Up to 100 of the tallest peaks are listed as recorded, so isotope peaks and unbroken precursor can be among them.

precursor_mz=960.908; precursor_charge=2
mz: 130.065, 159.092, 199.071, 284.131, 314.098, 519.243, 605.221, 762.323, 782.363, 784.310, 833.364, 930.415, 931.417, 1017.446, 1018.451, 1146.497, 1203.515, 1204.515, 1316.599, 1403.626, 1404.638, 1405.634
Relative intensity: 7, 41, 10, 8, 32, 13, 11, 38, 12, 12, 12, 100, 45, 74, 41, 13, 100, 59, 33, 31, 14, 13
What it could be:
  DSEWSLGESPAGGEEQDK (0.99)
Mods: none
Calculated mass: 1919.8021 Da
Cleavages seen: 9 of 17
Organism: Mus musculus
Order not shown by the fragments: D1-W4, G12-E14, E15-K18
Explained peaks:
| m/z | ion |
|---|---|
| 519.24 | y(4) |
| 762.32 | y(7) |
| 833.36 | y(8) |
| 930.42 | y(9) |
| 1017.45 | y(10) |
| 1146.50 | y(11) |
| 1203.52 | y(12) |
| 1316.60 | y(13) |
| 1403.63 | y(14) |
| 605.22 | b(5) |
| 314.10 | b(3)-H2O |
| 159.09 | imm W |
| 931.42 | y(9) iso1 |
| 1018.45 | y(10) iso1 |
| 1204.52 | y(12) iso1 |
| 1404.64 | y(14) iso1 |
| 1405.63 | y(14) iso2 |

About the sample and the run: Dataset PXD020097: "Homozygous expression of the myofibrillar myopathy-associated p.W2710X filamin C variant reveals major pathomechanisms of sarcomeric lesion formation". Derived from Mus musculus. The sample: material: soleus muscle fiber sarcoplasm, laser-microdissected; extract: tryptic digest. The peptides come from proteins digested with trypsin. The measurements were made on Q Exactive.